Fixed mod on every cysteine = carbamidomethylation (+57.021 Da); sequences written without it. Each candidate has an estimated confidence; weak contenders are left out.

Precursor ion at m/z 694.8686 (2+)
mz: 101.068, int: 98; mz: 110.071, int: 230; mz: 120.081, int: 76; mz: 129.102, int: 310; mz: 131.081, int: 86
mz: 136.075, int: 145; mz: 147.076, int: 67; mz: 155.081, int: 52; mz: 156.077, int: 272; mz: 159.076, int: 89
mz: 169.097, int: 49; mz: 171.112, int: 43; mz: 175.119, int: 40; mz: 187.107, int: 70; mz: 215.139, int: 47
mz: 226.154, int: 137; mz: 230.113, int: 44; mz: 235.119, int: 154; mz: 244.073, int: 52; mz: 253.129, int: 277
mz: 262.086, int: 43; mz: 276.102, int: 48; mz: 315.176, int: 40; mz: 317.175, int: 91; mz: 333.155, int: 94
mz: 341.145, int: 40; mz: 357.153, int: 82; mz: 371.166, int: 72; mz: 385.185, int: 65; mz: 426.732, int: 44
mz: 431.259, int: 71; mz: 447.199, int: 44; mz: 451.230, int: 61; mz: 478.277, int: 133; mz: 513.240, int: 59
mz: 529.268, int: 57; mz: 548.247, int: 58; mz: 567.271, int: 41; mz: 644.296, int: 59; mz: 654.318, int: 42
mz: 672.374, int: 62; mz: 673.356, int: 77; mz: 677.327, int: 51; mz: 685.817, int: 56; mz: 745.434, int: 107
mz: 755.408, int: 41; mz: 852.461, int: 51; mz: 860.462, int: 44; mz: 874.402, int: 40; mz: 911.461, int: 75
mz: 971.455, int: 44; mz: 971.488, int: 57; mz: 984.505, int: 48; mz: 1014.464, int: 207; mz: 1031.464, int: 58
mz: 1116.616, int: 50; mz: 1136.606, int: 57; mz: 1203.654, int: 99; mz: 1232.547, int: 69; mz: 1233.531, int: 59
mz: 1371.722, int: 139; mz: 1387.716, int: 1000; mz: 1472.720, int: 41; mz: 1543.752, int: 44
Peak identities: {"156.08": "y_1", "253.13": "y_2", "478.28": "y_4", "745.43": "y_7", "860.46": "y_8", "1116.62": "y_10", "1203.65": "y_11", "529.27": "b_5", "644.30": "b_6", "911.46": "b_9", "1136.61": "b_11", "235.12": "y_2-H2O", "971.49": "y_9-NH3", "110.07": "imm(H)"}
Likeliest peptide: NASKQDGPLPKPH
ID confidence: very high, 99%
Molecular formula: C60H97N19O19; Calculated monoisotopic mass: 1387.7208 Da; Explained intensity: 27%; Backbone bonds with an ion: 7 of 12; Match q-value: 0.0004; Taxon: Mus musculus; Order taken from the database: N1-A2, K4-Q5, G7-L9, P10-K11

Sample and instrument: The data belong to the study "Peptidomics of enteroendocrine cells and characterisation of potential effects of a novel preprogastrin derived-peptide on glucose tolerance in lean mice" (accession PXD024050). Source organism: Mus musculus. Peptidomics of mouse enteroendocrine cells (FACS-purified NeuroD1/YFP-positive cells), gastrointestinal tissue and primary intestinal culture supernatants to identify novel gut-derived peptides. Designs include regional comparison along the gut, basal versus forskolin/IBMX/glucose-stimulated secretion, and lean versus high fat diet-fed mice. Selected candidate peptides were then tested in vivo for effects on glucose tolerance. The peptides went into the measurement without being digested by a protease. Data were collected on Q Exactive.